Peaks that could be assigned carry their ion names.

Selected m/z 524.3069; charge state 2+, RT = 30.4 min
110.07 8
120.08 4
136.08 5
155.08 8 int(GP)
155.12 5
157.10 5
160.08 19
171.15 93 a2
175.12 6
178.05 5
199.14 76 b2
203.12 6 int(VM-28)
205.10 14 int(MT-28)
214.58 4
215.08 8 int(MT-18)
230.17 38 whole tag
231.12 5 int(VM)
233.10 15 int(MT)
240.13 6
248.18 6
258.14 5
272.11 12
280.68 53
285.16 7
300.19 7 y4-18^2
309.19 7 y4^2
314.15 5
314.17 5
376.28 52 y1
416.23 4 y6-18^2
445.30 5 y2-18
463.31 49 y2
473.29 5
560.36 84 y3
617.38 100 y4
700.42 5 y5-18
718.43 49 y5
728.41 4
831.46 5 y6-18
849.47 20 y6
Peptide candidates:
1) VVMTGPSK[TMT6plex]: very high, 99%
Mods: a TMT 6/10/11-plex tag on K8; Elemental formula: C43[13C]4H83N10[15N]O13S; Matched intensity: 79%; Cleavages seen: 6 of 7; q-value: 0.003; Residues whose order the peaks leave open: none

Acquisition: Proteins were proteolysed with trypsin.